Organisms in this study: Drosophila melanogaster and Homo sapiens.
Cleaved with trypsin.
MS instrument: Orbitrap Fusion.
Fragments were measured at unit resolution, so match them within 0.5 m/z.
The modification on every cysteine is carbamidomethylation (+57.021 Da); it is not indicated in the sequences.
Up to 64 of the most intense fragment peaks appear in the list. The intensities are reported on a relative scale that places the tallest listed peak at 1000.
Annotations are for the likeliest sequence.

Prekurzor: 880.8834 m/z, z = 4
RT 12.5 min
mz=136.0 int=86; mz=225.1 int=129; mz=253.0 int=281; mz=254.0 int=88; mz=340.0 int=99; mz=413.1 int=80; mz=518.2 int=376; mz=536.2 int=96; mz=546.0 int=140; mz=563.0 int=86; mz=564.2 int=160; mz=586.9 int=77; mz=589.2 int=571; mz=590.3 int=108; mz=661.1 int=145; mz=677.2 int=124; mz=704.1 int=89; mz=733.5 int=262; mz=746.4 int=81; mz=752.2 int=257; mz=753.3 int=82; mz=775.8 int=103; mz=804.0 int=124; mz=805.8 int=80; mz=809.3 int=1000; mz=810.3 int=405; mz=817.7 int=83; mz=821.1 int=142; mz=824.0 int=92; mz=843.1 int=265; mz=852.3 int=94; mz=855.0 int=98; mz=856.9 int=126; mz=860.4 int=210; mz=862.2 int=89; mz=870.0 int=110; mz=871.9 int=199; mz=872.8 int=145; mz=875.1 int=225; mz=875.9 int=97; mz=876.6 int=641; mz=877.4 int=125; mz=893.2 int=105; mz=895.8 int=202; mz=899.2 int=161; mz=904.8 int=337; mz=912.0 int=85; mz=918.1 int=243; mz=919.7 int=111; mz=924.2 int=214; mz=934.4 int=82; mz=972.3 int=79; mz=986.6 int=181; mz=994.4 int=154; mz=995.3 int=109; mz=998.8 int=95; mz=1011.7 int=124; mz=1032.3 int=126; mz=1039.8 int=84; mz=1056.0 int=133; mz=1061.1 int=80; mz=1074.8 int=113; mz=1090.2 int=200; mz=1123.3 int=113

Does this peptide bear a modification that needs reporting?
None to report.

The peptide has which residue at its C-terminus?
Arginine, written R.

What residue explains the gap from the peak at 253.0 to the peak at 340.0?
Subtraction gives 87.0, which matches the residue mass of serine (S) (87.0).

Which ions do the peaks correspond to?
136.0 imm Y
253.0 b2
340.0 b3
518.2 y4
536.2 a5
564.2 b5
589.2 y5
590.3 y5 isotope
661.1 b6
677.2 b12(2+)
752.2 y6
753.3 y6 isotope
805.8 b14(2+)
809.3 y7
810.3 y7 isotope
876.6 p-18(4+)
904.8 b25(3+)
934.4 b16(2+)
994.4 y9
995.3 y9 isotope
1061.1 y29(3+)
1123.3 b10 or y10

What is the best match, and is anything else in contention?
DHSSHPMDTDTEKEEKLESGGSENAGYASQQR, near certain, 99%

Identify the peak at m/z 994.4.
m/z: 994.4 | Ion: y9 | Description: the last 9 residues (NAGYASQQR), charge 1+

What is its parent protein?
LD07342p (mip130, Q9W542, Drosophila melanogaster), residues 842 to 873.

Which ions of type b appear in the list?
b2, b3, b5, b6, b12, b14, b16 and b25.

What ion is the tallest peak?
The m/z 809.3 peak is y7, meaning the last 7 residues (GYASQQR), charge 1+.